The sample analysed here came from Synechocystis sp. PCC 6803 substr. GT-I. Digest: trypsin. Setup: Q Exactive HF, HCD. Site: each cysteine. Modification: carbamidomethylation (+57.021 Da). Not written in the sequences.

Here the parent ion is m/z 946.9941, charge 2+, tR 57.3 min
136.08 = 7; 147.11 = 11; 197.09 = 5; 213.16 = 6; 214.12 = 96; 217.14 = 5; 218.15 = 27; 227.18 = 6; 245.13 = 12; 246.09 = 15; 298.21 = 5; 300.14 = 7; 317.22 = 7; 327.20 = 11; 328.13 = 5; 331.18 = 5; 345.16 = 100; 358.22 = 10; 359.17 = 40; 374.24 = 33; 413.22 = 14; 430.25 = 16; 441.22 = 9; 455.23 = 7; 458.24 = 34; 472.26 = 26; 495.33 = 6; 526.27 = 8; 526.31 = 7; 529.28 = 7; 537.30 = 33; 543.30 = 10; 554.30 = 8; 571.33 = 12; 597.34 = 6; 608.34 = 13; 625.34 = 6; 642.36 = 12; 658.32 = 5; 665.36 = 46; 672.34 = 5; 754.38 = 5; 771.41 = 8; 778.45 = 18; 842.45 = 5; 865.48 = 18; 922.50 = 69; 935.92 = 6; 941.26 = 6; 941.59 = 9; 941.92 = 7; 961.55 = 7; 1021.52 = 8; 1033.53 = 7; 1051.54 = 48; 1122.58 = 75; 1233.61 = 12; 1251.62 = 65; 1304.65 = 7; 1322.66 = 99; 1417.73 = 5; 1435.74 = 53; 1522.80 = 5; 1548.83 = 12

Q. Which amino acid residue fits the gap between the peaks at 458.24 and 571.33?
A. Peak-to-peak difference 113.09; matches leucine or isoleucine (L/I), residue mass 113.08.

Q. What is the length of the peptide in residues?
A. 19 amino acid residues.

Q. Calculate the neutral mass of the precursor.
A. 1891.974 Da = 2 × (m/z − 1.00728).

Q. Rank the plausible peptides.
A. VNMLLAEAEGSLGAYGVAK, secure

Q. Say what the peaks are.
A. 136.08 [Y immonium], 147.11 [y1], 197.09 [b2-NH3], 214.12 [b2], 217.14 [internal-ML-CO], 218.15 [y2], 227.18 [internal-LL], 245.13 [internal-ML], 246.09 [internal-NM], 298.21 [internal-LLA], 317.22 [y3], 328.13 [b3-NH3], 345.16 [b3], 358.22 [internal-MLL], 359.17 [internal-NML], 374.24 [y4], 430.25 [a4], 441.22 [b4-NH3], 458.24 [b4], 472.26 [internal-NMLL], 537.30 [y5], 554.30 [b5-NH3], 571.33 [b5], 608.34 [y6], 625.34 [b6-NH3], 642.36 [b6], 665.36 [y7], 754.38 [b7-NH3], 771.41 [b7], 778.45 [y8], 842.45 [b8], 865.48 [y9], 922.50 [y10], 1033.53 [y11-H2O], 1051.54 [y11], 1122.58 [y12], 1233.61 [y13-H2O], 1251.62 [y13], 1304.65 [y14-H2O], 1322.66 [y14], 1417.73 [y15-H2O], 1435.74 [y15], 1548.83 [y16]

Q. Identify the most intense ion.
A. Ion: b3. m/z: 345.16. Corresponds to the first 3 residues (VNM), charge 1+.

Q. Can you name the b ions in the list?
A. b2, b3, b4, b5, b6, b7 and b8.

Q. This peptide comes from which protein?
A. N-acetyl-gamma-glutamyl-phosphate reductase (argC, P54899), residues 194 to 212.

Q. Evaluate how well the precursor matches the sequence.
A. The m/z should be 946.9930 in theory, so the error is +1.2 ppm.